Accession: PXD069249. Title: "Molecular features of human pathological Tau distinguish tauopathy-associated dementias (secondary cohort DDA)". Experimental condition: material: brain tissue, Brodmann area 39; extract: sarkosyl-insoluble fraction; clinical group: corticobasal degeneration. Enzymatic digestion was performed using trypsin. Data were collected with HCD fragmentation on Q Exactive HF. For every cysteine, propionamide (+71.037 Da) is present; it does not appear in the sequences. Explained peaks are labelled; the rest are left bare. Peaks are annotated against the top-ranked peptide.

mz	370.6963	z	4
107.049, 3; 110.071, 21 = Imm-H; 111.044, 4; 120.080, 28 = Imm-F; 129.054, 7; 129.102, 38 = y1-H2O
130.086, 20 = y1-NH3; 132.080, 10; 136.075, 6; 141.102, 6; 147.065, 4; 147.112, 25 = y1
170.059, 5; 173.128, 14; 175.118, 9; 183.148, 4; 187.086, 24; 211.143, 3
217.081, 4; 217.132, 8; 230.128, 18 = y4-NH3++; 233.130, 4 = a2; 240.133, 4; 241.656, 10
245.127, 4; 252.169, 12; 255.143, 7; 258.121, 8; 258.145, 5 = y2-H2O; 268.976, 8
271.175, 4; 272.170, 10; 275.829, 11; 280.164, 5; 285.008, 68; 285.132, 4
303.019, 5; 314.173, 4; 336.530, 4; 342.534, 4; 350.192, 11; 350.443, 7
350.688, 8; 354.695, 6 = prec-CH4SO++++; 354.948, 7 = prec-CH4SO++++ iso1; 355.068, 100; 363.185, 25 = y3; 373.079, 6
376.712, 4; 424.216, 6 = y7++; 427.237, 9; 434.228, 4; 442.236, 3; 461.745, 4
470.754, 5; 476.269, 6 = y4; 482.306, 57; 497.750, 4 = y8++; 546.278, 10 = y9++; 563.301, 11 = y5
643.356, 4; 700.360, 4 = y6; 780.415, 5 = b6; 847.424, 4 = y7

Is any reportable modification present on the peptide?
Yes; oxidation on M1.

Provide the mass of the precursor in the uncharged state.
1478.756 Da. Working: subtract the proton mass 1.00728 from the m/z, then multiply by 4.

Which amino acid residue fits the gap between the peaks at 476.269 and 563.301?
Measured gap 87.032 versus residue mass 87.032: a match to serine (S).

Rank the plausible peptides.
M[Oxidation]IKPFFHSLSEK (99%)

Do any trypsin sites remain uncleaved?
Missed sites: 0.

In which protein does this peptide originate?
Thioredoxin (TXN, P10599), residues 37 to 48.

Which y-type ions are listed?
y1, y3, y4, y5, y6, y7, y8 and y9.